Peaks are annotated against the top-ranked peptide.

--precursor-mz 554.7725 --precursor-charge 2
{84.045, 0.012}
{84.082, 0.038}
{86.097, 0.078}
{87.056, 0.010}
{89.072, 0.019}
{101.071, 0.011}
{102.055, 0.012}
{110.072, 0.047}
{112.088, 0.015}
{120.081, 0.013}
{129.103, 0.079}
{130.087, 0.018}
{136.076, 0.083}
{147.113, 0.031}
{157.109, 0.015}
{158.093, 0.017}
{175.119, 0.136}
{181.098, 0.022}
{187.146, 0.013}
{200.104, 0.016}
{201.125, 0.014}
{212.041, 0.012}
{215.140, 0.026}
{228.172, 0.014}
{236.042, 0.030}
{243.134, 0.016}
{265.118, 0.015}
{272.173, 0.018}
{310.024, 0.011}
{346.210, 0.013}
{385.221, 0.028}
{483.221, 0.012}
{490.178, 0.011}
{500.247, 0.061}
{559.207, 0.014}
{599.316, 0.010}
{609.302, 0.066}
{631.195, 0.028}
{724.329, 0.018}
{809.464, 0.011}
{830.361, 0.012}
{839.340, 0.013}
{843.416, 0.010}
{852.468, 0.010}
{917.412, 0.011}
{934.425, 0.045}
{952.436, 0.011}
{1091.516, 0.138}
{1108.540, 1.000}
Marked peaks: 175.119 (y1 +R); 609.302 (y5); 724.329 (y6 +D); 952.436 (y8 +LD); 385.221 (b3 +RLD); 500.247 (b4 +D); 599.316 (b5 +V); 934.425 (b8 +YGD); 157.109 (y1-H2O); 158.093 (y1-NH3); 483.221 (b4-NH3); 917.412 (b8-NH3); 1108.540 (prec); 86.097 (imm. L/I); 112.088 (imm. R-NH3); 136.076 (imm. Y)
Best candidate: RLDDVYGDR, 99%
Calculated mass: 1107.5309 Da | Explained intensity: 68% | Bonds covered: 5 of 8 | Neutral mass: 1107.530 Da | Stretches of unproven order: L2-D3, Y6-D8

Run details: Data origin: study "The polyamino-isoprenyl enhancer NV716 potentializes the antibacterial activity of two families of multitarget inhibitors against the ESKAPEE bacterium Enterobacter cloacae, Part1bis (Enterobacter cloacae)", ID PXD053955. organism=Enterobacter cloacae. The sample: strain: ATCC 23355; material: cell lysate; extract: streptavidin enrichment of click-labelled proteins. The protease used was trypsin. The spectra were recorded on Q Exactive Plus. Peaks come from MaxQuant's processed lists, in which most multiply charged fragments are given as 1+.